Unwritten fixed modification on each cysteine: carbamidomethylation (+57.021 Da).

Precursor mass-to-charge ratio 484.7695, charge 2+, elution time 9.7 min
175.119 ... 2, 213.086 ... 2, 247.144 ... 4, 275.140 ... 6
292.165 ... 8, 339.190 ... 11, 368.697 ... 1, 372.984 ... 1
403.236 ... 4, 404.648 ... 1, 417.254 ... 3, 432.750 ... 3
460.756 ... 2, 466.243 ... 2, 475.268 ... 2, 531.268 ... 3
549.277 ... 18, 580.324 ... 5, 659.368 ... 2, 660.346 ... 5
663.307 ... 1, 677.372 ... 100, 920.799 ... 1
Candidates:
1) YKPYNRK 99%
Modifications: none | Molecular formula: C45H69N13O11 | Calculated monoisotopic mass: 967.5240 Da | Mass error: +0.5 ppm | Intensity explained: 77% | Bond coverage: 4 of 6 | Observed mass: 967.524 Da
What each peak is: b2-NH3 = 275.14, b2 = 292.17, y5++ = 339.19, y6++ = 403.24, y3 = 417.25, internal PYNR = 531.27, y4 = 580.32, y5-NH3 = 660.35, y5 = 677.37

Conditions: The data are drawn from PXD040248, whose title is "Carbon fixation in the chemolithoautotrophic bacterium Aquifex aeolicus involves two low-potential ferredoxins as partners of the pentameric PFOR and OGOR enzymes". Origin (species): Aquifex aeolicus. Sample conditions: strain: VF5; material: cells; medium: SME mineral medium with H2/CO2 and thiosulfate; time: late exponential phase; extract: soluble fraction. The enzyme used for digestion was trypsin. Spectra were recorded on Q Exactive using HCD fragmentation.